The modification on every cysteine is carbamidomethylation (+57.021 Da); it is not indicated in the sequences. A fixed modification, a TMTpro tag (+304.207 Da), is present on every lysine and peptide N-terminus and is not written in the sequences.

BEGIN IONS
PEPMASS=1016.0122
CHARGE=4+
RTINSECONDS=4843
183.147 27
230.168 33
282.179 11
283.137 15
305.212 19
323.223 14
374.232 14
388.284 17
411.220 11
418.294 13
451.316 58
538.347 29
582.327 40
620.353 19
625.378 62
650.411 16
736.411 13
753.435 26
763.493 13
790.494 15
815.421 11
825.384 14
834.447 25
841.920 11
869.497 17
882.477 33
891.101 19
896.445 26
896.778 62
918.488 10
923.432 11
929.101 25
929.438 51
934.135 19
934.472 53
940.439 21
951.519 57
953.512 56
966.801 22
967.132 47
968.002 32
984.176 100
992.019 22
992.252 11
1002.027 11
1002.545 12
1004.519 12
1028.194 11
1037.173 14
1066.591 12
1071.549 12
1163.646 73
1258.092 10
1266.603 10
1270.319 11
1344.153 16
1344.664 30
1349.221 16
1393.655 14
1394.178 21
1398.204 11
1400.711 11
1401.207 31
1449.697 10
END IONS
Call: LSDVDANT(ph)AIKHEEQSNEDIPIAEQSSK (75%) or LSDVDANTAIKHEEQS(ph)NEDIPIAEQSSK (15%)
Too few site-determining ions to place the modification firmly.
Protein match: TP53-binding protein 1 (TP53BP1, Q12888)
Measured neutral mass: 4060.020 Da
Fragment matches (top candidate): 282.18 is PIA internal | 305.21 is intact tag | 411.22 is PIAE internal | 418.29 is b1 | 451.32 is y1 | 538.35 is y2 | 582.33 is y8(2+) | 620.35 is b3 | 625.38 is y3 | 736.41 is y4-17 | 753.44 is y4 | 834.45 is b5 | 882.48 is y5 | 929.10 is b19(3+) | 929.44 is b19(3+) M+1 | 953.51 is y6 | 966.80 is b20(3+) | 967.13 is b20(3+) M+1 | 1066.59 is y7 | 1163.65 is y8 | 1344.15 is b19-98(2+) | 1344.66 is b19-98(2+) M+1 | 1400.71 is b20-98(2+) | 1401.21 is b20-98(2+) M+1 | 1449.70 is b20(2+)

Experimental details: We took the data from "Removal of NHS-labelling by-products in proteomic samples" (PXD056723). The study covers Homo sapiens and Bos taurus. The sample: strain: Expi293; material: cell line tryptic peptides; treatment: pooled quench conditions; extract: phosphopeptide enriched (Zr IMAC); pooled channels: Tris, hydroxylamine, methylamine quench. Protein cleavage by trypsin. Instrument and fragmentation method: Orbitrap Ascend, HCD.